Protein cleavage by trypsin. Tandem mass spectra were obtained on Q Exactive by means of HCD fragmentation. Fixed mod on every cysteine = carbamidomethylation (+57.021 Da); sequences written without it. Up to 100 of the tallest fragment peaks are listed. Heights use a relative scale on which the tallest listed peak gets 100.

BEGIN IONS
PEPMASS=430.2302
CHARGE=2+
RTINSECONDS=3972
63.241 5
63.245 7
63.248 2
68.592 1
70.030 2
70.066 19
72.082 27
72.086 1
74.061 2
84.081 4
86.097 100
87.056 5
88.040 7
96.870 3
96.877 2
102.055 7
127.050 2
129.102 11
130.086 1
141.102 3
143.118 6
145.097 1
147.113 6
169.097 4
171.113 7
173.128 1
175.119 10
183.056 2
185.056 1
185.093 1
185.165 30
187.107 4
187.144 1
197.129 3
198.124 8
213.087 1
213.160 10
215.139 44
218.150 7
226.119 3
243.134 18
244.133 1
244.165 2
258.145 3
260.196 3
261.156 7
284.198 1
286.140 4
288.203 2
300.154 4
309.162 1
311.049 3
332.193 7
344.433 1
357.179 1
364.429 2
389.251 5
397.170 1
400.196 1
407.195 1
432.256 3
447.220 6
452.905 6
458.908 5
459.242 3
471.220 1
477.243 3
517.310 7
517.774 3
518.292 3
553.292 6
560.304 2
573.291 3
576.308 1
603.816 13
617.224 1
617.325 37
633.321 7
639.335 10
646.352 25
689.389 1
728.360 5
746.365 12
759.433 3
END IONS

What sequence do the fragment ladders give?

Precursor m/z 430.2302 at 2+ works out to 858.446 Da neutral mass.

y ladder, starting at 19.018 for water plus a proton, read from the C-terminus:
y1 147.113: +128.095 = K
y2 261.156: +114.043 = N
y3 332.193: +71.037 = A
y4 447.220: +115.027 = D
y5 560.304: +113.084 = L/I
y6 617.325: +57.021 = G
y7 746.365: +129.040 = E
What is left from the last y ion to MH+: 113.09 = L/I

b series, read from the N-terminus, beginning at a proton (1.007):
b2 243.134: +242.127 = possibly E + L/I, or K + N
b3 300.154: +57.020 = G

The matching sequence is LEGLDANK, which has a calculated mass of 858.445 Da. The mass differences alone cannot distinguish L from I.

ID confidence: 0.99
Identified fragments: K-NH3 immonium (84.08), L/I immonium (86.10), N immonium (87.06), D immonium (88.04), E immonium (102.06), y1-H2O (129.10), y1-NH3 (130.09), internal GL-CO (143.12), y1 (147.11), internal GL (171.11), a2 (215.14), b2 (243.13), y2 (261.16), internal GLD (286.14), b3 (300.15), y3 (332.19), internal GLDA (357.18), y4 (447.22), y5 (560.30), y6 (617.33), y7-H2O (728.36), y7 (746.37)